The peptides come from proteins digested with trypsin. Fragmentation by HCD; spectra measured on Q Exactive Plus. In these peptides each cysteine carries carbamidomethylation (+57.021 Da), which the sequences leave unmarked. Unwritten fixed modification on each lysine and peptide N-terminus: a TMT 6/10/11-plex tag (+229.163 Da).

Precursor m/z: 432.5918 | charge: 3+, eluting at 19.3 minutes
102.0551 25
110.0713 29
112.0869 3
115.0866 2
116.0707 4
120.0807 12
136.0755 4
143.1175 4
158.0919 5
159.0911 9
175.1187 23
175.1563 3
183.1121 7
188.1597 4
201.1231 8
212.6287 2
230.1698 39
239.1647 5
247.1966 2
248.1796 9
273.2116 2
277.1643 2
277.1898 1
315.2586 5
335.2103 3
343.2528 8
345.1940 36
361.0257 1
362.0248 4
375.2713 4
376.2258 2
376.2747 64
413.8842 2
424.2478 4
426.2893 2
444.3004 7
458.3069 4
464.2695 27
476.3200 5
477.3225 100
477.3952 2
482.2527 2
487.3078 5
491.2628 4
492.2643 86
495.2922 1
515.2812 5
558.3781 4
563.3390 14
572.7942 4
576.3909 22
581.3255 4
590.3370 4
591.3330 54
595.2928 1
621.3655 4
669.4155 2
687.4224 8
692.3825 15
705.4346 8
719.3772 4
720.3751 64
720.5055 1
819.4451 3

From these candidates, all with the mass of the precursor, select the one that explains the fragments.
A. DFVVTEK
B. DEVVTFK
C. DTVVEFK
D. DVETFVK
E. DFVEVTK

Which one? E, DFVEVTK.

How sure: 99%
Peaks accounted for:
376.27  y(1)
477.32  y(2)
239.16  y(2)^2
576.39  y(3)
705.43  y(4)
345.19  b(1)
492.26  b(2)
591.33  b(3)
720.38  b(4)
819.45  b(5)
558.38  y(3)-H2O
687.42  y(4)-H2O
464.27  a(2)
563.34  a(3)
692.38  a(4)
183.11  int VT-H2O
201.12  int VT
102.06  imm. E
120.08  imm. F
230.17  tag ion